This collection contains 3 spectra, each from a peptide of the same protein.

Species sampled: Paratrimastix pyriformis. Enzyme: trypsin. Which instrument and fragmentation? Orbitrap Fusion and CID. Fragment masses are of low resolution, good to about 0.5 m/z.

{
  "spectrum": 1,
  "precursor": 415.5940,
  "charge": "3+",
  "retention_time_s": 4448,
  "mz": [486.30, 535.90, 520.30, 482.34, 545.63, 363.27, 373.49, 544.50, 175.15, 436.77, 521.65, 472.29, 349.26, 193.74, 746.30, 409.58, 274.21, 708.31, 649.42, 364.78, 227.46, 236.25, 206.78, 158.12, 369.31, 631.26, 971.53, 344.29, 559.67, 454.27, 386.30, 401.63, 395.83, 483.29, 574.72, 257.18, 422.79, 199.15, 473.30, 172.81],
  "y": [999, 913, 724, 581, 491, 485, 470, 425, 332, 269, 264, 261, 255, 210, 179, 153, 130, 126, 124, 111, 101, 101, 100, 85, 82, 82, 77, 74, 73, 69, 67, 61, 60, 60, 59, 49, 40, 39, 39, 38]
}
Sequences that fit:
#1 [TMT6plex]-RIPEFVVR [almost certain, 99%]
Interpreted peaks: {"158.12": "y1-NH3", "175.15": "y1", "193.74": "b1++", "257.18": "y2-NH3", "274.21": "y2", "363.27": "b4++", "364.78": "y6-H2O++", "373.49": "y6++ or y3", "386.30": "b1", "409.58": "p-H2O+++", "436.77": "b5++", "482.34": "b2-NH3", "483.29": "b2-NH3 iso1", "486.30": "b6++", "520.30": "y4", "535.90": "b7++", "649.42": "y5", "746.30": "y6", "971.53": "b6"}

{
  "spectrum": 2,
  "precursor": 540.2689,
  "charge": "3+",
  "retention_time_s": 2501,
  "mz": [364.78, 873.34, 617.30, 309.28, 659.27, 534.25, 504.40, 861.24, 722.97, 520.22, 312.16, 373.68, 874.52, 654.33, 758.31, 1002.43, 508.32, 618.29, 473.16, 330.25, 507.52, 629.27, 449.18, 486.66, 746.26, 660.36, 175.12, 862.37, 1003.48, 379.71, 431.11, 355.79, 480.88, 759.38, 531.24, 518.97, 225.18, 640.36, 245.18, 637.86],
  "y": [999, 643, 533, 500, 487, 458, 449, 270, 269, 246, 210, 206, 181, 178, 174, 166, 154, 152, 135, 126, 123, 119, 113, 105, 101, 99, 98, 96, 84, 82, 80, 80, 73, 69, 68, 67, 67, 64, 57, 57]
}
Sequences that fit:
#1 [TMT6plex]-DQWVDEPAHHR [almost certain, 99%]
Interpreted peaks: {"175.12": "y1", "225.18": "y3++", "309.28": "y5++", "312.16": "y2", "330.25": "b3++", "364.78": "y6-H2O++", "373.68": "y6++", "379.71": "b4++", "431.11": "y7++ or y3-H2O", "449.18": "y3", "473.16": "b2", "480.88": "y8++", "520.22": "y4", "534.25": "p-H2O+++", "617.30": "y5", "618.29": "y5 iso1", "629.27": "y10-NH3++ or y10-H2O++", "637.86": "y10++", "654.33": "b9++", "659.27": "b3", "660.36": "b3 iso1", "722.97": "b10++", "746.26": "y6", "758.31": "b4", "759.38": "b4 iso1", "861.24": "y7", "862.37": "y7 iso1", "873.34": "b5", "874.52": "b5 iso1", "1002.43": "b6", "1003.48": "b6 iso1"}

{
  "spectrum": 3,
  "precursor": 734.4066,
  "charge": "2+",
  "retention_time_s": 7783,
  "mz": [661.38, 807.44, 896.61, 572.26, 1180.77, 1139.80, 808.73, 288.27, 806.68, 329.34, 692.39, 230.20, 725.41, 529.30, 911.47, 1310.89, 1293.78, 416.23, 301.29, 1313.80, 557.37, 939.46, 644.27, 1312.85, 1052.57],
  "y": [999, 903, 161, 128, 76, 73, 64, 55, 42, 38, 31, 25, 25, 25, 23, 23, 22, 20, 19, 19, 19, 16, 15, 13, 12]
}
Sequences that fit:
#1 [TMT6plex]-VSLYDPFELR [almost certain, 99%]
Interpreted peaks: {"288.27": "y2", "301.29": "a1", "329.34": "b1", "416.23": "b2", "529.30": "b3", "661.38": "y5", "692.39": "b4", "725.41": "p-H2O++", "807.44": "b5", "1139.80": "y9", "1180.77": "b8", "1293.78": "b9"}

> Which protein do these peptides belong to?
Nucleolar RNA-associated family protein (PAPYR_12486, A0ABQ8U1U5).

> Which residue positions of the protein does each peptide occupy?
RIPEFVVR (807-814), VSLYDPFELR (1014-1023), DQWVDEPAHHR (1071-1081).

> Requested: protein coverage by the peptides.
29 of 1499 residues (2%).